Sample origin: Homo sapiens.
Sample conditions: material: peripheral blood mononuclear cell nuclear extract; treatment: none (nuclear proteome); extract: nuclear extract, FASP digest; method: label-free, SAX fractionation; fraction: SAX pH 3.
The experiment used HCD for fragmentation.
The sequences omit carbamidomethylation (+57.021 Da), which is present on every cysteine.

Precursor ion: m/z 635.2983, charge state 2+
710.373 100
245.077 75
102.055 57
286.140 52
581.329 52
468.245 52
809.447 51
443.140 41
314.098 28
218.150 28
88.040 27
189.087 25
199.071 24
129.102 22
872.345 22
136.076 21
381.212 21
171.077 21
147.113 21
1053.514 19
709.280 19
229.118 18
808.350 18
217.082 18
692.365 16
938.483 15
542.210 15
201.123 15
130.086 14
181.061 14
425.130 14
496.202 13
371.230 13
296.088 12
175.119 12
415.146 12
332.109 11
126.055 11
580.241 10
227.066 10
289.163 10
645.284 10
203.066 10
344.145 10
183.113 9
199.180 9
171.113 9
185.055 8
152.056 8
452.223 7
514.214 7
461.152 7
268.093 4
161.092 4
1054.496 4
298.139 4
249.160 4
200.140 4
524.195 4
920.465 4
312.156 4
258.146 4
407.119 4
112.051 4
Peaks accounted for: {"147.113": "y1 +K", "218.150": "y2 +A", "381.212": "y3 +Y", "468.245": "y4 +S", "581.329": "y5 +L", "710.373": "y6 +E", "809.447": "y7 +V", "938.483": "y8 +E", "1053.514": "y9 +D", "217.082": "b2 +ES", "332.109": "b3 +D", "461.152": "b4 +E", "129.102": "y1-H2O", "130.086": "y1-NH3", "200.140": "y2-H2O", "201.123": "y2-NH3", "692.365": "y6-H2O", "920.465": "y8-H2O", "199.071": "b2-H2O", "314.098": "b3-H2O", "443.140": "b4-H2O", "542.210": "b5-H2O", "102.055": "a1", "189.087": "a2", "185.055": "SD-H2O internal", "203.066": "SD internal", "227.066": "DE-H2O internal", "229.118": "EV internal", "245.077": "DE internal", "344.145": "DEV internal", "88.040": "Imm-D", "136.076": "Imm-Y"}
Peptide candidates:
1) ESDEVELSYAK 0.99
Modified residues: none | Formula: C54H84N12O23 | Theoretical neutral mass: 1268.5772 Da | Precursor error: +3.8 ppm | Explained intensity: 70% | Bond coverage: 9 of 10 | Source protein: Heterogeneous nuclear ribonucleoprotein U (HNRNPU, Q00839) | Observed mass: 1268.582 Da